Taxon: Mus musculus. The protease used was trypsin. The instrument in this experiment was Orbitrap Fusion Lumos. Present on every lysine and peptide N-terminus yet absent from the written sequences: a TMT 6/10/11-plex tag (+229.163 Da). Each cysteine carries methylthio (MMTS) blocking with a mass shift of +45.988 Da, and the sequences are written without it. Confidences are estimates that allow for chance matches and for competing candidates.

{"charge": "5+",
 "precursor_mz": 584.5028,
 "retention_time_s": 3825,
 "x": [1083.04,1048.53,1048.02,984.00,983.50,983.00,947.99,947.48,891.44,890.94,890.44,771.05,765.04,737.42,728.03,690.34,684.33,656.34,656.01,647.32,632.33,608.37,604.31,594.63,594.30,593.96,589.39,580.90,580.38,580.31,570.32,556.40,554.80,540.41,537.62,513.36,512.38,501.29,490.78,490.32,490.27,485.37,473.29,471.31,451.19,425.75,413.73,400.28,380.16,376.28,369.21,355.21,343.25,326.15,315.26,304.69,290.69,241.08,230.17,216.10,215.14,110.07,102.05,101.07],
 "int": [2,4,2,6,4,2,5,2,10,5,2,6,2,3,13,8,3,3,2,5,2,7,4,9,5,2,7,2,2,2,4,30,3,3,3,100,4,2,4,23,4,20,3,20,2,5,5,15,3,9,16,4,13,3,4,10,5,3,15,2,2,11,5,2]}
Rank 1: IQHELEEAEERADIAESQVNK + a sodium ion in place of a proton (+21.982 Da) (site open) (prob. 45%); or LQHELEEAEERADIAESQVNK and a sodium ion in place of a proton (+21.982 Da), position not fixed by the fragments (prob. 45%)
Identified fragments (top candidate):
y1 376.28
y2 490.32
y3 589.39
y8²⁺ 570.32
y12³⁺ 537.62
y14³⁺ 604.31
y15³⁺ 647.32
y16³⁺ 690.34
y17³⁺ 728.03
y18³⁺ 771.05
b1 343.25
b2 471.31
b3 608.37
b3²⁺ 304.69
b4 737.42
b4²⁺ 369.21
b5²⁺ 425.75
b6²⁺ 490.27
b7²⁺ 554.80
b13²⁺ 890.44
b13³⁺ 593.96
y2-NH3 473.29
y17-NH3²⁺ 1083.04
a1 315.26
a3 580.38
precursor-H2O⁵⁺ 580.90
imm. Q 101.07
imm. E 102.05
imm. H 110.07
cleaved tag 230.17
b6²⁺ iso1 490.78